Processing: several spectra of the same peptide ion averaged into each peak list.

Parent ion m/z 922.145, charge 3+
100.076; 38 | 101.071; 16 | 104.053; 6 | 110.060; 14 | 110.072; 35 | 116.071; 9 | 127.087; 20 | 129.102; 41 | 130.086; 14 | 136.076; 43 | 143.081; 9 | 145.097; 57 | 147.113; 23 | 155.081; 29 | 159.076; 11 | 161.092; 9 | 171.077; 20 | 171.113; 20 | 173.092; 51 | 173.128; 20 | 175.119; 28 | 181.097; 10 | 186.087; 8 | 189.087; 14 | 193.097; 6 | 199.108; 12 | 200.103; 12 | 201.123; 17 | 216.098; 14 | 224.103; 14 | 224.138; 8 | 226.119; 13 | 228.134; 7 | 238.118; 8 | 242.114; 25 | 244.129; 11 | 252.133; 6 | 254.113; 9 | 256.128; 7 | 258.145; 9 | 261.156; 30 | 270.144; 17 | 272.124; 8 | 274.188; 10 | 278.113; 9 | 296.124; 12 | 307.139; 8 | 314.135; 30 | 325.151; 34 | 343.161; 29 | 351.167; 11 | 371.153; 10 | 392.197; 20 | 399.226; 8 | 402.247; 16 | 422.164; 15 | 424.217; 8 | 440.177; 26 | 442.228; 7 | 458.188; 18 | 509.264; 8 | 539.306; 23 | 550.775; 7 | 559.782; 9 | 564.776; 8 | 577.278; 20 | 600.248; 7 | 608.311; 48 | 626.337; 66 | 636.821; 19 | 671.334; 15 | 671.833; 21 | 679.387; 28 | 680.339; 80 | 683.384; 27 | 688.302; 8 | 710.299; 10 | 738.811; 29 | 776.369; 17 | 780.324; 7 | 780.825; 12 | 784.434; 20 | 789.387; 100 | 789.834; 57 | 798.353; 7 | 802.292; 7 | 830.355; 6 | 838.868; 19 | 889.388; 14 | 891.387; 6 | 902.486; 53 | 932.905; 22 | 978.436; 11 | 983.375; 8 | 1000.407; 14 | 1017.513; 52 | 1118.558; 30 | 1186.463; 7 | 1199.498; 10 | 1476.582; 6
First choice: AVAANKRSVM[Oxidation]TLFSGPTDIYSHQVR, almost certain
Modified residues: oxidation on M10 | Elemental formula: C120H194N36O37S | Monoisotopic mass: 2763.4126 Da | Explained intensity: 38% | Bond coverage: 12 of 24 | From protein: Stringent starvation protein A (sspA, P0ACA3) | Position in protein: 2-26
Interpreted peaks: 175.119 is y1; 274.188 is y2; 402.247 is y3; 539.306 is y4; 626.337 is y5; 902.486 is y7; 1017.513 is y8; 509.264 is y8^2; 1118.558 is y9; 559.782 is y9^2; 608.311 is y10^2; 636.821 is y11^2; 680.339 is y12^2; 171.113 is b2; 550.775 is y9-H2O^2; 671.334 is y12-H2O^2; 224.138 is b3-H2O; 224.103 is internal SGP-H2O; 238.118 is internal GPT-H2O; 242.114 is internal SGP; 256.128 is internal GPT; 296.124 is internal PTD-H2O; 314.135 is internal PTD; 343.161 is internal SGPT; 371.153 is internal GPTD; 101.071 is immonium Q; 104.053 is immonium M; 110.072 is immonium H; 136.076 is immonium Y; 671.833 is y12-H2O^2 13C

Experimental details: The specimen is from Escherichia coli. The spectra were recorded with HCD fragmentation.